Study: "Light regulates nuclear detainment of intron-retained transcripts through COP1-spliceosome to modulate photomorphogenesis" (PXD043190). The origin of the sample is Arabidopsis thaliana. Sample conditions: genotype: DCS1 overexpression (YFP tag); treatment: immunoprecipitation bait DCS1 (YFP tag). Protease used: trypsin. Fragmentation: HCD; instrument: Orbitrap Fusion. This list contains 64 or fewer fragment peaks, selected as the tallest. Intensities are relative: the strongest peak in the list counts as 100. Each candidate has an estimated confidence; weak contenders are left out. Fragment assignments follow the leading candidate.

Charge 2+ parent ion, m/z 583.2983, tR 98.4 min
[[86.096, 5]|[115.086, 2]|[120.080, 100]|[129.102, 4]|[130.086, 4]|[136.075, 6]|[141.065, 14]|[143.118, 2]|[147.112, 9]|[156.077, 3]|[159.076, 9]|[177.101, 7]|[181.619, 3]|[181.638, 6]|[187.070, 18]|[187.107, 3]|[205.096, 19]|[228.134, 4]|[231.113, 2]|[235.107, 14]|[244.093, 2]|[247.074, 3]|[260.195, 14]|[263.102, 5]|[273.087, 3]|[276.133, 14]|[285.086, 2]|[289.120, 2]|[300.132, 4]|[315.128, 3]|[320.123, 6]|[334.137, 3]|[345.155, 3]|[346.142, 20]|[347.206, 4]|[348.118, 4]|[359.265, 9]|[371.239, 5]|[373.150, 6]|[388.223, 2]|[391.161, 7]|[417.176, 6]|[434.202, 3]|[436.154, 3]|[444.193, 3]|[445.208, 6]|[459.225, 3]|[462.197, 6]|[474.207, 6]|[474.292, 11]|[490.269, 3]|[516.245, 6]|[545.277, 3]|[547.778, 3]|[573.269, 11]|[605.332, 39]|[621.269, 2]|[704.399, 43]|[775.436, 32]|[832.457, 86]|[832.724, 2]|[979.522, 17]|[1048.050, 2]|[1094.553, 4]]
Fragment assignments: [(86.096, "immonium L/I"), (120.080, "immonium F"), (129.102, "y1-H2O"), (130.086, "y1-NH3"), (147.112, "y1"), (159.076, "a2"), (177.101, "internal-FG-CO"), (187.070, "b2"), (205.096, "internal-FG"), (228.134, "internal-GAV"), (235.107, "internal-DF-CO"), (247.074, "internal-MD"), (260.195, "y2"), (263.102, "internal-DF"), (276.133, "internal-FGA"), (320.123, "internal-DFG"), (334.137, "b3"), (346.142, "internal-VMD"), (359.265, "y3"), (373.150, "b4-H2O"), (388.223, "y7(2+)"), (391.161, "b4"), (417.176, "internal-AVMD"), (434.202, "a5"), (444.193, "b5-H2O"), (445.208, "internal-VMDV"), (459.225, "internal-MDVL"), (462.197, "b5"), (474.292, "y4"), (490.269, "y9(2+)"), (547.778, "y10(2+)"), (605.332, "y5"), (704.399, "y6"), (775.436, "y7"), (832.457, "y8"), (979.522, "y9"), (1094.553, "y10")]
Candidate: ADFGAVMDVLK (confident, 99%)
Modified residues: none | Elemental formula: C52H84N12O16S | Share of listed intensity explained: 83% | Bond coverage: 10 of 10 | Precursor neutral mass: 1164.582 Da